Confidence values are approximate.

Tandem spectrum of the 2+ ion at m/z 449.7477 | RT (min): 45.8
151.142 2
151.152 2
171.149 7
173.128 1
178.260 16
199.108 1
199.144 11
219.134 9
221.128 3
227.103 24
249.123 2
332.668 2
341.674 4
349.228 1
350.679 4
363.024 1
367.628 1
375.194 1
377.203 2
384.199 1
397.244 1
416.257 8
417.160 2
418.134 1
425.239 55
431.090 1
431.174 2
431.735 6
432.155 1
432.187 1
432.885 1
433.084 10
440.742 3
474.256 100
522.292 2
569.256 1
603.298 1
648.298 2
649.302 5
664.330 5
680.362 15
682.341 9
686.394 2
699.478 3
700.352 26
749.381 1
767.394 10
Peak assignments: a2 171.149, PE-CO internal 199.108, b2 199.144, y2 219.134, PE internal 227.103, y4 377.203, a4 397.244, b4 425.239, p-H2O++ 440.742, y5 474.256, b5 522.292, PEPGTS internal 569.256, y6 603.298, b7 680.362, y7-H2O 682.341, y7 700.352, b8-H2O 749.381, b8 767.394
ID: VVPEPGTSL (prob. 99%)
Elemental formula: C40H67N9O14 | Intensity explained: 75% | Cleavages seen: 6 of 8 | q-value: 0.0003 | Protein match: Dihydropyrimidinase-related protein 2 (DPYSL2, Q16555) | Location: 108-116 | Taxon: Homo sapiens | Observed mass: 897.481 Da | Stretches of unproven order: G6-T7

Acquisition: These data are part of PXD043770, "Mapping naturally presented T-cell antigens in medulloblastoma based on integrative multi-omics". Species: Homo sapiens. Conditions of this sample: material: brain tumor tissue; clinical group: medulloblastoma; extract: HLA class I immunoprecipitation (W6/32). No protease was used to prepare these peptides. Instrument used: Orbitrap Fusion Lumos. Fragmentation used: CID.